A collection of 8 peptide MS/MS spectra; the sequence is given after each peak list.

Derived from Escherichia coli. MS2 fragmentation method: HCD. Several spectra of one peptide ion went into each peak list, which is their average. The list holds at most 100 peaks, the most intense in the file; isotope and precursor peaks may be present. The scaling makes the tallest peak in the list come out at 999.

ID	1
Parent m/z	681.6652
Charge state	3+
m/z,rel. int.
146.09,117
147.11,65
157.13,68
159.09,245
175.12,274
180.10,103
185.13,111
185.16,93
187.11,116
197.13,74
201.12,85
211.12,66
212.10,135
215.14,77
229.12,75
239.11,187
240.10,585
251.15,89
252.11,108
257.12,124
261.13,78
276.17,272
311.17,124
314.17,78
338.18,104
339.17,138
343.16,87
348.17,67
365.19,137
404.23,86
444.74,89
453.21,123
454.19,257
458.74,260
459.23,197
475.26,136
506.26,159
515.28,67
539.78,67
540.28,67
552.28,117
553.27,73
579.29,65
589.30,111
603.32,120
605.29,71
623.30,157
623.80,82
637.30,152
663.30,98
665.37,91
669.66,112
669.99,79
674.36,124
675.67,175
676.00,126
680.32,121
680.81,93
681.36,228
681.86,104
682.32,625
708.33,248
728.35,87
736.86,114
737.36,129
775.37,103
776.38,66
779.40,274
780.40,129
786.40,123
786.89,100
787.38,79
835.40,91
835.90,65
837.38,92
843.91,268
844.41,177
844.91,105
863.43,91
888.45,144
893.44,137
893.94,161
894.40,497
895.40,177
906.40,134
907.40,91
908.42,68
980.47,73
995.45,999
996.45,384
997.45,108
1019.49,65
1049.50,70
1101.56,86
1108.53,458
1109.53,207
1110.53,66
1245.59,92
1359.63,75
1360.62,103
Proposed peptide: QQVDVIN(+0.98)HLTGEAMTETR (prob. 0.99)
Assignments:
995.45  y9
240.10  b2-NH3
894.40  y8
1108.53  y10
996.45  y9 M+1
175.12  y1
276.17  y2
454.19  b4-NH3
708.33  y6
1109.53  y10 M+1
239.11  b2-H2O
895.40  y8 M+1
675.67  p-H2O^3
506.26  y4
623.30  y11^2
637.30  y5
339.17  b3-NH3
737.36  y13^2
676.00  p-H2O^3 M+1
257.12  b2
453.21  b4-H2O
552.28  b5-H2O
997.45  y9 M+2
338.18  b3-H2O
1360.62  y12
837.38  y7
1245.59  y11
835.40  y15-H2O^2
251.15  internal-HL
728.35  y13-H2O^2
343.16  internal-QVD
201.12  internal-IN(+0.98)-CO
623.80  y11^2 M+1
314.17  internal-VDV
215.14  internal-LT
229.12  internal-IN(+0.98)
197.13  internal-LT-H2O
553.27  b5-NH3
1110.53  y10 M+2
835.90  y15-H2O^2 M+1

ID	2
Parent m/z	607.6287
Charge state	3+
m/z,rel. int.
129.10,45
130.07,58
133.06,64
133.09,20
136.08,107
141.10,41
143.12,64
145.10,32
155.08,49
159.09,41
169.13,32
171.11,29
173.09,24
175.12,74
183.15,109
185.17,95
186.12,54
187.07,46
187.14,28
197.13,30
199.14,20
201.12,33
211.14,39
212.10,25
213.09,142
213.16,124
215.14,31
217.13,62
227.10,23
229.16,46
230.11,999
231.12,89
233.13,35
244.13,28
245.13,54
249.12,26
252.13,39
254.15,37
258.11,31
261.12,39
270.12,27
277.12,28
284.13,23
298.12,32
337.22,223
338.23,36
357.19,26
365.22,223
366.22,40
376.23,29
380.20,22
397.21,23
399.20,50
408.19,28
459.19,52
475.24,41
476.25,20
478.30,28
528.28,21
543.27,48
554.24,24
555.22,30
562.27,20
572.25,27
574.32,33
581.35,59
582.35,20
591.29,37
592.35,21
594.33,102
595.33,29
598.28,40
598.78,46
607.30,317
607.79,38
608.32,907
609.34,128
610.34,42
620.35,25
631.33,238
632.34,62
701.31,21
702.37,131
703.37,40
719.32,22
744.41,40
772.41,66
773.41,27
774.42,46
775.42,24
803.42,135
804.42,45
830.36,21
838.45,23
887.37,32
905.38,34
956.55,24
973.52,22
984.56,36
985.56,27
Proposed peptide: QWEGAFEGLTAGVNWR (prob. 0.99)
Assignments:
631.33  y5
803.42  y7
702.37  y6
175.12  y1
632.34  y5 M+1
804.42  y7 M+1
475.24  y3
159.09  Imm-W
703.37  y6 M+1
905.38  b8
574.32  y4
298.12  b2-NH3
887.37  b8-H2O
555.22  b5-NH3
572.25  b5
554.24  b5-H2O
973.52  y9
719.32  b6
701.31  b6-H2O
476.25  y3 M+1

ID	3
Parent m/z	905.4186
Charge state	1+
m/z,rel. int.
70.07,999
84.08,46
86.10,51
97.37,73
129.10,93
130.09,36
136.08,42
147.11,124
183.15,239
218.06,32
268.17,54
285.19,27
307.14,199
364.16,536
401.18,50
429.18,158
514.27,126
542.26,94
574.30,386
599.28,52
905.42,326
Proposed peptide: Q(-17.03)GYPIGC(+57.02)K (prob. 0.99)
Assignments:
70.07  Imm-P
364.16  y3
574.30  y5
905.42  p
307.14  y2
429.18  b4
514.27  a5
147.11  y1
542.26  b5
129.10  y1-H2O
268.17  internal-PIG
599.28  b6
86.10  Imm-L/I
401.18  a4
84.08  Imm-K-NH3
136.08  Imm-Y
218.06  internal-GC(+57.02)

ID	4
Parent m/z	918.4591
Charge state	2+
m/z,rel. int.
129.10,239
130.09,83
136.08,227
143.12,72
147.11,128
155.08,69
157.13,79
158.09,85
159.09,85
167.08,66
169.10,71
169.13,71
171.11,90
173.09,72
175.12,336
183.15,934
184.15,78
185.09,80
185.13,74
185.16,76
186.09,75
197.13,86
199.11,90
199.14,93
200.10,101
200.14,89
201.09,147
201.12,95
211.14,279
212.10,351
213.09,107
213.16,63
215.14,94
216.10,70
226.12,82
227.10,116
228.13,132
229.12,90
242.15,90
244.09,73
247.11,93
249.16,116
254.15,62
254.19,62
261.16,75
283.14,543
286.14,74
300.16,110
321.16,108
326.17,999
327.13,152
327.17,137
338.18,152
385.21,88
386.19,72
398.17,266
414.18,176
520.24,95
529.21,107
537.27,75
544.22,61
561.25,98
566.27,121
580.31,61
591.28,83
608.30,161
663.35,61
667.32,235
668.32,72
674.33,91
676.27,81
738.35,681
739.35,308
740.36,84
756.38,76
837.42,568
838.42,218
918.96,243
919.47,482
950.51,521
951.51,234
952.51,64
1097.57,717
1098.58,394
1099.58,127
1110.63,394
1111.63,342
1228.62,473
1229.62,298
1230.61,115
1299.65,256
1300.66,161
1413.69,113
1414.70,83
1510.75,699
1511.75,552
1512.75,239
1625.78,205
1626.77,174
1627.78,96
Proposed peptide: PIDPNAMFLVATNNYR (prob. 0.99)
Assignments:
326.17  b3
183.15  a2
1097.57  y9
1510.75  y13
738.35  y6
837.42  y7
1511.75  y13 M+1
283.14  internal-PNA
950.51  y8
1228.62  y10
1098.58  y9 M+1
212.10  internal-PN
175.12  y1
739.35  y6 M+1
1229.62  y10 M+1
211.14  b2
398.17  internal-DPNA
1299.65  y11
1512.75  y13 M+2
667.32  y5
951.51  y8 M+1
136.08  Imm-Y
838.42  y7 M+1
1625.78  y14
414.18  internal-PNAM
1626.77  y14 M+1
1300.66  y11 M+1
608.30  b6
327.13  internal-DPN
338.18  y2
327.17  b3 M+1
1099.58  y9 M+2
566.27  y4
1230.61  y10 M+2
1413.69  y12
321.16  y2-NH3
213.09  internal-DP
561.25  internal-PNAMF
1627.78  y14 M+2
201.12  internal-ID-CO
520.24  b5-NH3
674.33  internal-PNAMFL
171.11  internal-VA
229.12  internal-ID
158.09  y1-NH3
740.36  y6 M+2
591.28  b6-NH3
1414.70  y12 M+1
185.09  internal-DP-CO
184.15  a2 M+1
185.16  internal-LV-CO
261.16  internal-FL
537.27  b5
186.09  internal-NA
173.09  internal-AT
668.32  y5 M+1
143.12  internal-VA-CO
216.10  internal-TN
155.08  internal-AT-H2O
952.51  y8 M+2
213.16  internal-LV
580.31  a6

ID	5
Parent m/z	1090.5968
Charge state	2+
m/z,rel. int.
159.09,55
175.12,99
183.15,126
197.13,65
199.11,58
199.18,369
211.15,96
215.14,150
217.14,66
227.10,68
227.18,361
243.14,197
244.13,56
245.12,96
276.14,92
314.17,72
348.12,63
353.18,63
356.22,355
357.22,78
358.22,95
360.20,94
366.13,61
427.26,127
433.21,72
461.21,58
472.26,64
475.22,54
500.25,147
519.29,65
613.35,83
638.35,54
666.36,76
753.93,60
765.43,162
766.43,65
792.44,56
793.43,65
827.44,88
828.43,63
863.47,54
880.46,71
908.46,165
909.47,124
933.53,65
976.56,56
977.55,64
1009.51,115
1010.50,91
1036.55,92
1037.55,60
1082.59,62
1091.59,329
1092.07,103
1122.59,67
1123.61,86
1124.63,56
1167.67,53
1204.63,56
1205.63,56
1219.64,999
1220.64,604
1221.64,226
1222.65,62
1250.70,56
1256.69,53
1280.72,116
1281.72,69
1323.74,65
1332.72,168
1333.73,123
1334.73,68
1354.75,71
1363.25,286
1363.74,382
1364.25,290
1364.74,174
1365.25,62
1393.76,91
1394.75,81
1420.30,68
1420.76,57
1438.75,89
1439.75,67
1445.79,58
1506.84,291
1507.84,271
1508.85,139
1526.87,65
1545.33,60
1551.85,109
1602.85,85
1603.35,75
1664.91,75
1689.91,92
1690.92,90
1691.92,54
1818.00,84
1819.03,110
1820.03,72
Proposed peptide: QFAGLLLDQAFLAGLGNYLR (prob. 0.90)
Assignments:
500.25  b5-NH3
175.12  y1
276.14  b2
1123.61  y10
613.35  b6-NH3
977.55  y9 M+1
1445.79  b14
1420.76  y13-NH3
1205.63  b11 M+1
976.56  y9
1124.63  y10 M+1
1204.63  b11
792.44  y7
863.47  y8

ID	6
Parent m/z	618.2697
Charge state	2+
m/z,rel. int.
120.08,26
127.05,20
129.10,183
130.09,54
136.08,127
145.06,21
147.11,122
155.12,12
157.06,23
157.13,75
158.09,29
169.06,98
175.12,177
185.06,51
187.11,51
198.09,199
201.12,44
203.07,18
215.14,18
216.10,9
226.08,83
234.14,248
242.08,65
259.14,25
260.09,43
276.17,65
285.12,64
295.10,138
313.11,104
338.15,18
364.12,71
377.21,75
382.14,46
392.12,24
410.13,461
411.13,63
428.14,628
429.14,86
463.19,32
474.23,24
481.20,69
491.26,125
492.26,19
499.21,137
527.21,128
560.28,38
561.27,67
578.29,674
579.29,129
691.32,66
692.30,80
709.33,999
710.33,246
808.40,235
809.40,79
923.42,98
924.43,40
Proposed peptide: Q(-17.03)GGSDVMSNTTR (prob. 0.99)
Assignments:
709.33  y6
578.29  y5
428.14  b5
410.13  b5-H2O
710.33  y6 M+1
808.40  y7
198.09  a3
175.12  y1
295.10  b4-H2O
499.21  a6
579.29  y5 M+1
527.21  b6
491.26  y4
313.11  b4
169.06  b2
923.42  y8
429.14  b5 M+1
226.08  b3
692.30  y6-NH3
809.40  y7 M+1
377.21  y3
561.27  y5-NH3
691.32  y6-H2O
276.17  y2
242.08  internal-GSD-H2O
285.12  a4
411.13  b5-H2O M+1
185.06  internal-SD-H2O
260.09  internal-GSD
924.43  y8 M+1
560.28  y5-H2O
158.09  y1-NH3
259.14  y2-NH3
474.23  y4-NH3
145.06  internal-GS
127.05  internal-GS-H2O
492.26  y4 M+1
203.07  internal-SD
216.10  internal-NT

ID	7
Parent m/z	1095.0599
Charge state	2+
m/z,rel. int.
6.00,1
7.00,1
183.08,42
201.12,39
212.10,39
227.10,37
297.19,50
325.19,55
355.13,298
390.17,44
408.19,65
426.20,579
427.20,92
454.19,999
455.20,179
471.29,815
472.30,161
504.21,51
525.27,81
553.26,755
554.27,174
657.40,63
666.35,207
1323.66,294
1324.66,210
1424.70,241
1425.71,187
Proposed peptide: Q(-17.03)ADGVVIVTPEYNYSVPGGLK (prob. 0.90)
Assignments:
454.19  b5
471.29  y5
553.26  b6
426.20  a5
355.13  b4
1323.66  y12
1424.70  y13
1324.66  y12 M+1
666.35  b7
1425.71  y13 M+1
455.20  b5 M+1
554.27  b6 M+1
472.30  y5 M+1
427.20  a5 M+1
525.27  a6
657.40  y7
325.19  internal-PGGL
504.21  internal-PEYN
390.17  internal-PEY
183.08  b2
201.12  internal-VT
212.10  internal-PGG
227.10  internal-PE

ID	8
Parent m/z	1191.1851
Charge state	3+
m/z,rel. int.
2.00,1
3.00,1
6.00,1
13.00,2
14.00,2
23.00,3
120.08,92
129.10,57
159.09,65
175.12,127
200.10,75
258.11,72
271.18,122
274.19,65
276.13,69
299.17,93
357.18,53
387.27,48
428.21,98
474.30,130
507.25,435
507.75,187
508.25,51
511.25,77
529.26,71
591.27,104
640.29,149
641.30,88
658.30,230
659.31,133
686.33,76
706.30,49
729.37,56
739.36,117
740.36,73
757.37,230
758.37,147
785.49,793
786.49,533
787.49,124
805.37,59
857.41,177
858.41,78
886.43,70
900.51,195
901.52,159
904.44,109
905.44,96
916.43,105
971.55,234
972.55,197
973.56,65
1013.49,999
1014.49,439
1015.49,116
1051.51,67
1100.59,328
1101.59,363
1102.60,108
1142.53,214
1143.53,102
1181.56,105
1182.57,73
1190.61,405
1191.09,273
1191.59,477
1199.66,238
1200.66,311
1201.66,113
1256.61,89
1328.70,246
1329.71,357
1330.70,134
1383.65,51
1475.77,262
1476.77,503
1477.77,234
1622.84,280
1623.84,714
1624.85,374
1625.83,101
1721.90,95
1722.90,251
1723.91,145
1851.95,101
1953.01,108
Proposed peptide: QEWQEEN(+0.98)TLHEWDEGEFQLEPPLDTEEGR (prob. 0.90)
Assignments:
1013.49  y9
1014.49  y9 M+1
507.25  y9^2
1142.53  y10
507.75  y9^2 M+1
175.12  y1
1015.49  y9 M+2
916.43  y8
591.27  y5
1143.53  y10 M+1
120.08  Imm-F
258.11  b2
159.09  Imm-W
508.25  y9^2 M+2
706.30  y6